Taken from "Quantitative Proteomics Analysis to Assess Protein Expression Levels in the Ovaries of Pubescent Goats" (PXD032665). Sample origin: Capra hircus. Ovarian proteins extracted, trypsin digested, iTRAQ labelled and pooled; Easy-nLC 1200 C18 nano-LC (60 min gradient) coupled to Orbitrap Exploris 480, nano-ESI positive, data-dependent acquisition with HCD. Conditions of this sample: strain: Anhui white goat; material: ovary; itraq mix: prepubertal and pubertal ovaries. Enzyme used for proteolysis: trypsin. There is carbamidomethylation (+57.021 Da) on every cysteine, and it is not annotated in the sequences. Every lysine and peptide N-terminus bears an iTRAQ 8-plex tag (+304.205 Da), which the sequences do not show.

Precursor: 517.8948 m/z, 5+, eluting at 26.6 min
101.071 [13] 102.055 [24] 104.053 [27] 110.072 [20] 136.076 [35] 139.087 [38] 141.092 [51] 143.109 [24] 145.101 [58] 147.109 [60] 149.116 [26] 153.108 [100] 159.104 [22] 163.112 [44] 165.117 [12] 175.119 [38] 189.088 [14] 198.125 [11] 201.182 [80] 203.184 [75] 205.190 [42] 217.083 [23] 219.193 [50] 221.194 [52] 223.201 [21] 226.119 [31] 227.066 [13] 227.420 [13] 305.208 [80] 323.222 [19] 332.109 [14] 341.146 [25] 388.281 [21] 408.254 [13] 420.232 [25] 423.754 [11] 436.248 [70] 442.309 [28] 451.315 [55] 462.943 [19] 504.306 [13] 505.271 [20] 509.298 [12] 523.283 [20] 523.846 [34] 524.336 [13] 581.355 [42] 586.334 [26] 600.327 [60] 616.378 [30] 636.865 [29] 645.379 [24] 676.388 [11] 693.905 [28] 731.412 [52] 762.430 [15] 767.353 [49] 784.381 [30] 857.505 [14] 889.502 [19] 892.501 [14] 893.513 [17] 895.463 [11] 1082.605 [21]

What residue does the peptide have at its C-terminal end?
Lysine, symbol K.

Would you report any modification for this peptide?
No modifications to list.

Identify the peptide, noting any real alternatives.
MSEDKPQDYKK - firm, 99%

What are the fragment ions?
Imm-Q	101.071
Imm-E	102.055
Imm-M	104.053
Imm-Y	136.076
cleaved tag	305.208
internal SED	332.109
internal PQD	341.146
a1	408.254
b1	436.248
y2++	442.309
y1	451.315
y6+++	462.943
b2-H2O	505.271
b2	523.283
y3++	523.846
y4++	581.355
b5++	600.327
y5-NH3++	636.865
y5++	645.379
y6++	693.905
b4	767.353

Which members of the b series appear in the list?
b1, b2, b4 and b5.

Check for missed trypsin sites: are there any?
The missed-cleavage count is 1, with no cut after K10.

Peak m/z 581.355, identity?
m/z 581.355 is y4++: the last 4 residues (DYKK), charge 2+.

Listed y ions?
y1, y2, y3, y4, y5 and y6.